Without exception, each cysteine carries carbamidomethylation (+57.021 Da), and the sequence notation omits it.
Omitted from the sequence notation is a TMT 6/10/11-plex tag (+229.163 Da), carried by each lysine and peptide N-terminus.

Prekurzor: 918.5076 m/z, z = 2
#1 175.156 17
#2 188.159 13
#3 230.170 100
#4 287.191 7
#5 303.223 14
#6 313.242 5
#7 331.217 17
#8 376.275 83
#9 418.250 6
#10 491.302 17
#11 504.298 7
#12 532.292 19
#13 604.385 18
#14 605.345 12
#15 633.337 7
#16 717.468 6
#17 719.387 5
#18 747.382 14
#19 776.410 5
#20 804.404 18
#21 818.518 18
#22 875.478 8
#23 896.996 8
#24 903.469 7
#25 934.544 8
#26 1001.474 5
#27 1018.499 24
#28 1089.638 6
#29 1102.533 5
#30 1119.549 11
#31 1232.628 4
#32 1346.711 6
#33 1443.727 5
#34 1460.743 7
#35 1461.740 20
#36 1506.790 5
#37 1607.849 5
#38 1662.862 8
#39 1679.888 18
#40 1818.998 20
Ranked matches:
1. TSNTNGVDTILDK, probability 0.99
Formula: C72[13C]8H136N18[15N]2O28; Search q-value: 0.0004; Source protein: Long-chain fatty acid transport protein 2 (Slc27a2, O35488); Organism: Mus musculus; Observed mass: 1835.001 Da; Residues the ladder does not order: none
Marked peaks:
#1 175.156 17 = unassigned
#2 188.159 13 = unassigned
#3 230.170 100 = cleaved tag
#4 287.191 7 = unassigned
#5 303.223 14 = a1
#6 313.242 5 = unassigned
#7 331.217 17 = b1
#8 376.275 83 = y1
#9 418.250 6 = b2
#10 491.302 17 = y2
#11 504.298 7 = a3
#12 532.292 19 = b3
#13 604.385 18 = y3
#14 605.345 12 = a4
#15 633.337 7 = b4
#16 717.468 6 = y4
#17 719.387 5 = a5
#18 747.382 14 = b5
#19 776.410 5 = a6
#20 804.404 18 = b6
#21 818.518 18 = y5
#22 875.478 8 = a7
#23 896.996 8 = unassigned
#24 903.469 7 = b7
#25 934.544 8 = unassigned
#26 1001.474 5 = b8-NH3
#27 1018.499 24 = b8
#28 1089.638 6 = y8
#29 1102.533 5 = unassigned
#30 1119.549 11 = b9
#31 1232.628 4 = b10
#32 1346.711 6 = unassigned
#33 1443.727 5 = b12-NH3
#34 1460.743 7 = b12
#35 1461.740 20 = unassigned
#36 1506.790 5 = unassigned
#37 1607.849 5 = unassigned
#38 1662.862 8 = unassigned
#39 1679.888 18 = unassigned
#40 1818.998 20 = unassigned

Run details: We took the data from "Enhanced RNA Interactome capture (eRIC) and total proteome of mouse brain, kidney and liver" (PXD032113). Organism: Mus musculus. Recorded for this sample: strain: C57BL/6J; genotype: wild type. The digesting enzyme was trypsin. The instrument was Orbitrap Fusion Lumos.